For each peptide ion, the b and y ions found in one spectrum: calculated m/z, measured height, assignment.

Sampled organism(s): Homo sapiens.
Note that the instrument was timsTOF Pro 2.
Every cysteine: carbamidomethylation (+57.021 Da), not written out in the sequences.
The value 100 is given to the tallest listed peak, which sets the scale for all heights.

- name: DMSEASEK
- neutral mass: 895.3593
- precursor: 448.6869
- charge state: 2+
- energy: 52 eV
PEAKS
mz:650.30 int:100.0 "y6"
mz:434.22 int:61.5 "y4"
mz:363.19 int:43.3 "y3"
mz:334.11 int:89.4 "b3"
mz:276.16 int:85.6 "y2"
//

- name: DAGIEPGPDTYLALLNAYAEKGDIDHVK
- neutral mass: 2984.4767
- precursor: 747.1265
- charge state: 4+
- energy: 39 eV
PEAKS
mz:1345.67 int:9.5 "y12"
mz:1274.64 int:40.0 "y11"
mz:783.40 int:22.9 "y7"
mz:730.36 int:20.0 "y13++"
mz:611.35 int:27.6 "y5"
mz:498.27 int:77.1 "y4"
mz:486.22 int:99.0 "b5"
mz:244.09 int:77.1 "b3"
mz:187.07 int:69.5 "b2"
mz:147.11 int:100.0 "y1"
//

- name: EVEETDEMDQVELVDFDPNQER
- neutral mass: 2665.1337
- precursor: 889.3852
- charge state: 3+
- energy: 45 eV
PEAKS
mz:1588.76 int:1.0 "y13"
mz:1460.70 int:1.9 "y12"
mz:1361.63 int:1.2 "y11"
mz:1232.59 int:4.4 "y10"
mz:1206.45 int:1.7 "b10"
mz:1119.51 int:8.7 "y9"
mz:1078.39 int:3.8 "b9"
mz:1020.44 int:5.4 "y8"
mz:963.36 int:10.5 "b8"
mz:905.41 int:7.0 "y7"
mz:832.32 int:4.1 "b7"
mz:758.34 int:4.7 "y6"
mz:703.28 int:5.3 "b6"
mz:643.32 int:100.0 "y5"
mz:588.25 int:0.8 "b5"
mz:560.26 int:6.1 "y9++"
mz:546.26 int:4.5 "y4"
mz:487.20 int:7.8 "b4"
mz:432.22 int:2.8 "y3"
mz:358.16 int:4.6 "b3"
mz:304.16 int:6.7 "y2"
mz:229.12 int:17.6 "b2"
mz:175.12 int:42.6 "y1"
//

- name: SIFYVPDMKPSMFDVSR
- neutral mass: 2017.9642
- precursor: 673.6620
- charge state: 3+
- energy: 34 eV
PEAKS
mz:1197.58 int:12.5 "y10"
mz:938.44 int:76.3 "y8"
mz:841.39 int:35.0 "y7"
mz:754.36 int:60.0 "y6"
mz:511.26 int:62.5 "b4"
mz:361.22 int:82.5 "y3"
mz:201.12 int:100.0 "b2"
mz:175.12 int:68.8 "y1"
//

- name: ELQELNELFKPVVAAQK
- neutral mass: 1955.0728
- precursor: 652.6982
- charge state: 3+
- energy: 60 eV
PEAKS
mz:1456.85 int:29.0 "y13"
mz:1343.77 int:31.6 "y12"
mz:1341.70 int:12.3 "b11"
mz:1244.65 int:21.3 "b10"
mz:1229.73 int:12.9 "y11"
mz:1100.68 int:42.6 "y10"
mz:987.60 int:69.0 "y9"
mz:969.49 int:22.6 "b8"
mz:856.40 int:20.6 "b7"
mz:841.46 int:26.4 "b15++"
mz:840.53 int:44.5 "y8"
mz:793.45 int:49.0 "y14++"
mz:727.36 int:21.9 "b6"
mz:712.44 int:100.0 "y7"
mz:672.39 int:5.8 "y12++"
mz:671.36 int:13.5 "b11++"
mz:615.38 int:72.3 "y6"
mz:615.37 int:57.4 "y11++"
mz:613.32 int:29.7 "b5"
mz:516.31 int:37.4 "y5"
mz:500.24 int:32.9 "b4"
mz:420.77 int:64.5 "y8++"
mz:417.25 int:53.6 "y4"
mz:371.19 int:40.0 "b3"
mz:356.72 int:62.6 "y7++"
mz:346.21 int:58.1 "y3"
mz:308.19 int:45.2 "y6++"
mz:275.17 int:47.8 "y2"
mz:243.13 int:36.1 "b2"
//

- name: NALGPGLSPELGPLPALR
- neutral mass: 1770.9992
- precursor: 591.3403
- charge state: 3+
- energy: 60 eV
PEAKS
mz:1416.82 int:3.7 "y14"
mz:1319.77 int:22.0 "y13"
mz:1262.75 int:14.7 "y12"
mz:1149.66 int:11.0 "y11"
mz:1062.63 int:49.8 "y10"
mz:965.58 int:15.5 "y9"
mz:936.48 int:10.6 "b10"
mz:836.54 int:35.1 "y8"
mz:723.45 int:100.0 "y7"
mz:710.38 int:24.5 "b8"
mz:666.43 int:84.9 "y6"
mz:623.35 int:18.8 "b7"
mz:569.38 int:23.7 "y5"
mz:510.27 int:33.5 "b6"
mz:456.29 int:71.0 "y4"
mz:359.24 int:29.4 "y3"
mz:356.19 int:39.2 "b4"
mz:299.17 int:3.7 "b3"
mz:288.20 int:24.5 "y2"
mz:285.19 int:3.7 "y5++"
mz:186.09 int:26.1 "b2"
mz:175.12 int:34.3 "y1"
//

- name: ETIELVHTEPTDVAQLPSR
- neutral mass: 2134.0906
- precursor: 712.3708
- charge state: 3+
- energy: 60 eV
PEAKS
mz:1549.80 int:8.4 "y14"
mz:1535.76 int:8.4 "b14"
mz:1464.72 int:9.9 "b13"
mz:1450.73 int:12.0 "y13"
mz:1365.65 int:16.4 "b12"
mz:1313.67 int:33.9 "y12"
mz:1250.63 int:9.9 "b11"
mz:1212.62 int:20.4 "y11"
mz:1083.58 int:76.3 "y10"
mz:1052.53 int:31.8 "b9"
mz:1003.53 int:21.5 "y18++"
mz:986.53 int:42.7 "y9"
mz:981.00 int:27.0 "b18++"
mz:953.01 int:51.8 "y17++"
mz:923.48 int:19.3 "b8"
mz:896.47 int:29.9 "y16++"
mz:888.95 int:9.5 "b16++"
mz:885.48 int:38.7 "y8"
mz:832.41 int:25.5 "b15++"
mz:831.94 int:36.9 "y15++"
mz:822.44 int:13.9 "b7"
mz:775.40 int:33.9 "y14++"
mz:770.45 int:25.9 "y7"
mz:732.86 int:19.3 "b13++"
mz:725.87 int:31.4 "y13++"
mz:685.38 int:28.1 "b6"
mz:671.38 int:92.0 "y6"
mz:600.35 int:64.3 "y5"
mz:586.31 int:33.9 "b5"
mz:542.29 int:19.7 "y10++"
mz:526.77 int:27.4 "b9++"
mz:473.22 int:25.5 "b4"
mz:472.29 int:88.7 "y4"
mz:462.25 int:33.6 "b8++"
mz:385.73 int:3.6 "y7++"
mz:359.20 int:100.0 "y3"
mz:344.18 int:44.9 "b3"
mz:336.20 int:28.5 "y6++"
mz:262.15 int:28.8 "y2"
mz:231.10 int:30.3 "b2"
mz:175.12 int:31.8 "y1"
//

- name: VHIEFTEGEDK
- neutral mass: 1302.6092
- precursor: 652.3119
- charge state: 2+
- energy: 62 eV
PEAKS
mz:1204.55 int:31.4 "y10"
mz:1157.51 int:16.0 "b10"
mz:1067.49 int:23.2 "y9"
mz:954.41 int:100.0 "y8"
mz:825.36 int:36.1 "y7"
mz:678.29 int:40.2 "y6"
mz:577.25 int:47.9 "y5"
mz:479.26 int:27.8 "b4"
mz:448.20 int:84.5 "y4"
mz:391.18 int:64.5 "y3"
mz:350.22 int:29.9 "b3"
mz:262.14 int:25.8 "y2"
mz:237.13 int:30.9 "b2"
//

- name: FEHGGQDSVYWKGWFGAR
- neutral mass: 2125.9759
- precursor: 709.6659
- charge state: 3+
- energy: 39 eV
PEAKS
mz:1007.52 int:32.1 "y8"
mz:858.34 int:27.5 "b8"
mz:821.44 int:63.3 "y7"
mz:771.31 int:35.8 "b7"
mz:693.35 int:36.7 "y6"
mz:636.33 int:43.1 "y5"
mz:450.25 int:75.2 "y4"
mz:414.18 int:68.8 "b3"
mz:303.18 int:57.8 "y3"
mz:175.12 int:100.0 "y1"
//

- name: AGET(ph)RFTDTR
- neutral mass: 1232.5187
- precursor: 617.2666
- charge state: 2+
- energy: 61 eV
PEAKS
mz:976.42 int:0.9 "y7"
mz:958.37 int:2.4 "b8"
mz:843.34 int:5.2 "b7"
mz:639.31 int:4.5 "y5"
mz:492.24 int:15.8 "y4"
mz:391.19 int:18.9 "y3"
mz:276.17 int:100.0 "y2"
mz:258.11 int:10.0 "b3"
mz:175.12 int:13.2 "y1"
//

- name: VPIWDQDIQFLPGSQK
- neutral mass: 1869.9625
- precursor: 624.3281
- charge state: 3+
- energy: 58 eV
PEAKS
mz:1095.55 int:3.8 "b9"
mz:967.49 int:37.1 "b8"
mz:904.49 int:26.2 "y8"
mz:886.45 int:27.4 "y15++"
mz:854.40 int:80.6 "b7"
mz:776.43 int:16.5 "y7"
mz:739.38 int:14.8 "b6"
mz:629.36 int:33.8 "y6"
mz:611.32 int:33.8 "b5"
mz:516.28 int:100.0 "y5"
mz:496.29 int:19.0 "b4"
mz:419.22 int:20.7 "y4"
mz:362.20 int:28.3 "y3"
mz:310.21 int:24.5 "b3"
mz:275.17 int:26.2 "y2"
mz:258.64 int:48.5 "y5++"
//

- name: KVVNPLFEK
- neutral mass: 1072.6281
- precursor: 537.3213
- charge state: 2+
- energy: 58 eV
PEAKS
mz:945.54 int:10.6 "y8"
mz:846.47 int:15.3 "y7"
mz:798.49 int:8.8 "b7"
mz:747.40 int:20.7 "y6"
mz:651.42 int:17.5 "b6"
mz:633.36 int:100.0 "y5"
mz:538.33 int:10.4 "b5"
mz:536.31 int:38.0 "y4"
mz:441.28 int:29.4 "b4"
mz:423.22 int:66.1 "y3"
mz:327.24 int:23.8 "b3"
mz:276.16 int:25.0 "y2"
mz:228.17 int:15.3 "b2"
//

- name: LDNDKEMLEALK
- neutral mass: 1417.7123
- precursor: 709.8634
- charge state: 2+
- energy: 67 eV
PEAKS
mz:1305.64 int:43.5 "y11"
mz:1190.61 int:70.6 "y10"
mz:1159.53 int:55.3 "b10"
mz:1088.49 int:70.6 "b9"
mz:1076.57 int:45.9 "y9"
mz:961.54 int:50.6 "y8"
mz:959.45 int:11.8 "b8"
mz:846.37 int:58.8 "b7"
mz:833.44 int:89.4 "y7"
mz:715.33 int:48.2 "b6"
mz:704.40 int:81.2 "y6"
mz:586.28 int:57.7 "b5"
mz:573.36 int:70.6 "y5"
mz:460.28 int:100.0 "y4"
mz:458.19 int:63.5 "b4"
mz:343.16 int:98.8 "b3"
mz:331.23 int:71.8 "y3"
mz:260.20 int:94.1 "y2"
mz:229.12 int:11.8 "b2"
//

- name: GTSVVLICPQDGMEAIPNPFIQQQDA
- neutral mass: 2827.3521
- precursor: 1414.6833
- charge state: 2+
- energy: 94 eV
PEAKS
mz:1998.92 int:12.6 "y18"
mz:1901.87 int:14.4 "y17"
mz:1882.90 int:19.4 "b18"
mz:1773.81 int:14.9 "y16"
mz:1671.81 int:27.5 "b16"
mz:1658.78 int:10.8 "y15"
mz:1601.76 int:13.1 "y14"
mz:1558.72 int:4.1 "b15"
mz:1487.69 int:20.7 "b14"
mz:1470.72 int:4.1 "y13"
mz:1358.64 int:22.1 "b13"
mz:1341.68 int:21.6 "y12"
mz:1270.64 int:18.0 "y11"
mz:1227.60 int:26.1 "b12"
mz:1170.58 int:12.2 "b11"
mz:1157.56 int:100.0 "y10"
mz:1060.51 int:17.6 "y9"
mz:1055.56 int:14.0 "b10"
mz:946.46 int:56.3 "y8"
mz:849.41 int:23.9 "y7"
mz:830.44 int:21.6 "b8"
mz:702.34 int:34.7 "y6"
mz:670.41 int:90.1 "b7"
mz:589.26 int:56.3 "y5"
mz:557.33 int:46.9 "b6"
mz:461.20 int:25.7 "y4"
mz:444.25 int:36.0 "b5"
mz:345.18 int:35.1 "b4"
mz:333.14 int:33.3 "y3"
mz:246.11 int:27.5 "b3"
//